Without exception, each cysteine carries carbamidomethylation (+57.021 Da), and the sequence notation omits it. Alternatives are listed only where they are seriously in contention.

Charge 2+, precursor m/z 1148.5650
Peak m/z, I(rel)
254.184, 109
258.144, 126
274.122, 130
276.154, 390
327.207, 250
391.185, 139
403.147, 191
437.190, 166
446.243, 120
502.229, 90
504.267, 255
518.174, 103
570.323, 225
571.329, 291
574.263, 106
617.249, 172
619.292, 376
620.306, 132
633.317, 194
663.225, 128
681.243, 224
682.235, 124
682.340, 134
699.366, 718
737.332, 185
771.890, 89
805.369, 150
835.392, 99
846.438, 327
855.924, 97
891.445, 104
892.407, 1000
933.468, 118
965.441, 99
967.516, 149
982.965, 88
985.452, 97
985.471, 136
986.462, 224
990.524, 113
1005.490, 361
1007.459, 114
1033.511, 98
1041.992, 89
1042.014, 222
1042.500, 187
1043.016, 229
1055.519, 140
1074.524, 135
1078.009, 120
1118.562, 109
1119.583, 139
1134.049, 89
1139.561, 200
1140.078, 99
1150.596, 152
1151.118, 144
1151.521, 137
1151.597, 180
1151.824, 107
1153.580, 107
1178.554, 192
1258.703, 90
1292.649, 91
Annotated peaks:
258.144,y2-H2O+
276.154,y2+
327.207,b3+
391.185,y3+
502.229,int ISWD
504.267,y4+
570.323,b5+
619.292,y5+
633.317,y10++
682.340,b6-NH3+
699.366,b6+
805.369,y6+
846.438,b7+
892.407,y7+
985.471,y16++
1005.490,y8+
1033.511,y17-NH3++
1042.014,y17++
1118.562,y9+
1139.561,precursor-H2O++
1178.554,b10+
Proposed peptide: NVLKDEFANM[Oxidation]LISWDIDEK
How sure: 0.99
Other possibilities: none
Mods: oxidation on M10; Monoisotopic mass: 2295.1093 Da; Precursor error: +2.7 ppm; Explained intensity: 50%; Cleavages seen: 14 of 18; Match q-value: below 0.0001; Source protein: EF-hand domain-containing protein (EDS130_LOCUS7096, A0A814GRF2); Residues: 128-146; Precursor neutral mass: 2295.115 Da; Order not fixed by the main ion series: N1-V2, K4-D5, A8-N9, E18-K19

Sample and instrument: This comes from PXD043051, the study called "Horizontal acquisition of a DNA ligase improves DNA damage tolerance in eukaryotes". This one is from Adineta vaga. Conditions of this sample: material: whole animal soluble protein extract. Digestion protease: trypsin. MS instrument: timsTOF Pro.